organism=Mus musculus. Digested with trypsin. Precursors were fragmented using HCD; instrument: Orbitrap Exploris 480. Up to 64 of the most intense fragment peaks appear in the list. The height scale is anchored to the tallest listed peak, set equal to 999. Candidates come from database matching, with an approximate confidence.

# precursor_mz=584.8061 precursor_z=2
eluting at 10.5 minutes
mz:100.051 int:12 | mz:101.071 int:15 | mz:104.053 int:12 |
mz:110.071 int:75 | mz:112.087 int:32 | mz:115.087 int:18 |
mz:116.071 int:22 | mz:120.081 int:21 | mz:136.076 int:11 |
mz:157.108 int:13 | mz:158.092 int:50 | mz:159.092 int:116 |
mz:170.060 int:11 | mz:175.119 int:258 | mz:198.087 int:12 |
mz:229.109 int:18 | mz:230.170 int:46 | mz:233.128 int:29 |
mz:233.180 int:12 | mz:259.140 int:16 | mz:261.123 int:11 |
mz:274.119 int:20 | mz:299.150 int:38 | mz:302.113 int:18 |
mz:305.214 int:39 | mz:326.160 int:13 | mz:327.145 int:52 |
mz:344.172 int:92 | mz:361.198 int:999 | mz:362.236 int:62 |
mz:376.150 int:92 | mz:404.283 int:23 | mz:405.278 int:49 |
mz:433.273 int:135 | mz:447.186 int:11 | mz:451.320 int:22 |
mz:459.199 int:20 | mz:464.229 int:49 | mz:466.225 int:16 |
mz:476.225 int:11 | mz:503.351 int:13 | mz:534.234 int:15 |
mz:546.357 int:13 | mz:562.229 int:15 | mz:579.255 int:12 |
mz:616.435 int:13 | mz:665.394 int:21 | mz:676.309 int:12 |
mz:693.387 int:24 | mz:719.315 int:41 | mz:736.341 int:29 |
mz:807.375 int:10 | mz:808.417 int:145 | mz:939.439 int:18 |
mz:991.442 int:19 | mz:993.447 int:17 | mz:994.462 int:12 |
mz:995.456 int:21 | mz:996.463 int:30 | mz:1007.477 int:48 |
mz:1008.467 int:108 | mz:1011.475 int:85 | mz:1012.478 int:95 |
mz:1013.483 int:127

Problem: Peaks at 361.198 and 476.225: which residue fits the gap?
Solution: Delta = 115.027; match: aspartate (D) (residue mass 115.027).

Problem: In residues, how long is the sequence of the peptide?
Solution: 7 residues in total.

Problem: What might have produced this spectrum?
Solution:
* (+304.21)-GAPYDWR, probable, 95%

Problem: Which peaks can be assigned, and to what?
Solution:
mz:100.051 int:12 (none) | mz:101.071 int:15 (none) | mz:104.053 int:12 (none) |
mz:110.071 int:75 (none) | mz:112.087 int:32 (imm. R-NH3) | mz:115.087 int:18 (none) |
mz:116.071 int:22 (none) | mz:120.081 int:21 (none) | mz:136.076 int:11 (imm. Y) |
mz:157.108 int:13 (y1-H2O+) | mz:158.092 int:50 (y1-NH3+) | mz:159.092 int:116 (imm. W) |
mz:170.060 int:11 (none) | mz:175.119 int:258 (y1+) | mz:198.087 int:12 (none) |
mz:229.109 int:18 (none) | mz:230.170 int:46 (none) | mz:233.128 int:29 (int. PY-CO) |
mz:233.180 int:12 (none) | mz:259.140 int:16 (none) | mz:261.123 int:11 (int. PY) |
mz:274.119 int:20 (int. DW-CO) | mz:299.150 int:38 (none) | mz:302.113 int:18 (int. DW) |
mz:305.214 int:39 (intact tag) | mz:326.160 int:13 (none) | mz:327.145 int:52 (none) |
mz:344.172 int:92 (y2-NH3+) | mz:361.198 int:999 (y2+) | mz:362.236 int:62 (b1+) |
mz:376.150 int:92 (int. PYD) | mz:404.283 int:23 (none) | mz:405.278 int:49 (a2+) |
mz:433.273 int:135 (b2+) | mz:447.186 int:11 (int. APYD) | mz:451.320 int:22 (none) |
mz:459.199 int:20 (y3-NH3+) | mz:464.229 int:49 (none) | mz:466.225 int:16 (none) |
mz:476.225 int:11 (y3+) | mz:503.351 int:13 (none) | mz:534.234 int:15 (none) |
mz:546.357 int:13 (none) | mz:562.229 int:15 (int. PYDW) | mz:579.255 int:12 (none) |
mz:616.435 int:13 (none) | mz:665.394 int:21 (a4+) | mz:676.309 int:12 (none) |
mz:693.387 int:24 (b4+) | mz:719.315 int:41 (y5-NH3+) | mz:736.341 int:29 (y5+) |
mz:807.375 int:10 (y6+) | mz:808.417 int:145 (b5+) | mz:939.439 int:18 (none) |
mz:991.442 int:19 (none) | mz:993.447 int:17 (none) | mz:994.462 int:12 (none) |
mz:995.456 int:21 (none) | mz:996.463 int:30 (none) | mz:1007.477 int:48 (none) |
mz:1008.467 int:108 (none) | mz:1011.475 int:85 (none) | mz:1012.478 int:95 (none) |
mz:1013.483 int:127 (none)

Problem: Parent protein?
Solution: Lysosomal phospholipase A and acyltransferase (Pla2g15, Q8VEB4), residues 158 to 164.

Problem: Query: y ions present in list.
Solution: y1, y2, y3, y5 and y6.

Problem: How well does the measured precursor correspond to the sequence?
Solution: The expected m/z is 584.8072, making the error -1.8 ppm.